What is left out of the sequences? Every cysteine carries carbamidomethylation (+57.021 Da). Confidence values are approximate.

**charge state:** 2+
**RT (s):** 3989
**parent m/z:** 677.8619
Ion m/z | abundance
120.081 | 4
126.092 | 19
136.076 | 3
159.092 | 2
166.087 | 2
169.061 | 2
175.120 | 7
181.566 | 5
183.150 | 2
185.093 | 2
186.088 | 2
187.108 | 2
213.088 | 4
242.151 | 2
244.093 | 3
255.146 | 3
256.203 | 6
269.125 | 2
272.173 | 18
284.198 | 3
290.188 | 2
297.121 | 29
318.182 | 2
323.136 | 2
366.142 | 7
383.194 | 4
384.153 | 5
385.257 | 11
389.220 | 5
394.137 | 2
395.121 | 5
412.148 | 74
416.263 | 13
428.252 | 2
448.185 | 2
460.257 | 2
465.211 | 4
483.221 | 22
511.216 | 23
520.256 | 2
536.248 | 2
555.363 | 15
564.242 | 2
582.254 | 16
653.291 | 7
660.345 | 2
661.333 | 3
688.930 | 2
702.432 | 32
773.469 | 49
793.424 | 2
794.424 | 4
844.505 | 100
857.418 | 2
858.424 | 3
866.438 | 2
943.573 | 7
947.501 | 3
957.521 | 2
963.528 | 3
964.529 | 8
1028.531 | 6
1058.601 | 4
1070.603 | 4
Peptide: [Gln->pyro-Glu]-QGQDVAAFK[Acetyl]LPR 99%
Molecular formula: C61H95N17O18
Theoretical neutral mass: 1353.7041 Da
Precursor mass error: +3.8 ppm
Share of listed intensity explained: 82%
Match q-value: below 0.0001
Protein: eIF-2-alpha kinase activator GCN1 (GCN1, P33892)
Protein positions: 2195-2206
Taxon: Saccharomyces cerevisiae
Measured neutral mass: 1353.709 Da
Assignments: [(175.120, "y1"), (272.173, "y2"), (385.257, "y3"), (555.363, "y4"), (702.432, "y5"), (773.469, "y6"), (844.505, "y7"), (943.573, "y8"), (1058.601, "y9"), (169.061, "b2"), (297.121, "b3"), (412.148, "b4"), (511.216, "b5"), (582.254, "b6"), (653.291, "b7"), (255.146, "y2-NH3"), (394.137, "b4-H2O"), (395.121, "b4-NH3"), (564.242, "b6-H2O"), (269.125, "a3"), (384.153, "a4"), (483.221, "a5"), (186.088, "internal-GQ"), (242.151, "internal-VAA"), (244.093, "internal-QD"), (256.203, "internal-K[Acetyl]L-CO"), (284.198, "internal-K[Acetyl]L"), (290.188, "internal-FK[Acetyl]-CO"), (318.182, "internal-FK[Acetyl]"), (389.220, "internal-AFK[Acetyl]"), (460.257, "internal-AAFK[Acetyl]"), (120.081, "Imm-F"), (126.092, "Imm-K(ac)-NH3")]

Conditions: Organism of origin: Saccharomyces cerevisiae. Recorded for this sample: material: cells; medium: medium lacking leucine and uracil. The enzyme used for digestion was trypsin. Setup: Orbitrap Eclipse, HCD.